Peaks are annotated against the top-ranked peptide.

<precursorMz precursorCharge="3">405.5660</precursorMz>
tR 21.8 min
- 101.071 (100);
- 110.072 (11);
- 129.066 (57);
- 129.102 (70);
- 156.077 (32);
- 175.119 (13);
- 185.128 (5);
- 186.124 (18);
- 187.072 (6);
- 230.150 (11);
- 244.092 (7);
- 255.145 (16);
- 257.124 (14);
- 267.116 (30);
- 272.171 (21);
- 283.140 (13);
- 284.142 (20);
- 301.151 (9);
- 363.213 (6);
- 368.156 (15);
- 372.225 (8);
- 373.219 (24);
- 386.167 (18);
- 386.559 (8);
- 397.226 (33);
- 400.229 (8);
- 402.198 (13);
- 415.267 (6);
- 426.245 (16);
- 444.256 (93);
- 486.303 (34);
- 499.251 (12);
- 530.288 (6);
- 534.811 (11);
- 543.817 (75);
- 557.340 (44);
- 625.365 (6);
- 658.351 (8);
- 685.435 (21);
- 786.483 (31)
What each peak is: 175.119 is y(1) +R, 272.171 is y(2) +P, 373.219 is y(3) +T, 444.256 is y(4) +A, 557.340 is y(5) +I, 685.435 is y(6) +K, 786.483 is y(7) +T, 486.303 is y(9)++ +GK, 543.817 is y(10)++ +D, 386.559 is y(11)+++ +A, 129.066 is b(2) +GA, 244.092 is b(3) +D, 658.351 is b(7), 255.145 is y(2)-NH3, 426.245 is y(4)-H2O, 534.811 is y(10)-H2O++, 101.071 is a(2), 185.128 is int. IA, 186.124 is int. GK, 187.072 is int. AD, 230.150 is int. KT, 301.151 is int. DGK, 402.198 is int. DGKT, 415.267 is int. GKTK
Top hit: GADGKTKIATPR (confidence 99%)
Chemical formula: C51H91N17O17; Mass error: -1.4 ppm; Intensity explained: 68%; Bonds covered: 10 of 11; Protein match: Microtubule-associated protein tau (MAPT, P10636); Location: 461-472

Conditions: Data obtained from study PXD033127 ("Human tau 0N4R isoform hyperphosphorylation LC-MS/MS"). The sample was taken from Homo sapiens. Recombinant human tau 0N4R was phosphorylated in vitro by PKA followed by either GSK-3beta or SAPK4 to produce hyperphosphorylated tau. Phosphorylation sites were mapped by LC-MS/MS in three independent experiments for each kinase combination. Sample details: material: recombinant tau 0N4R protein; genotype: wild type tau; treatment: PKA then GSK-3beta phosphorylation. Protease for the digest: trypsin. Spectra were acquired on Q Exactive.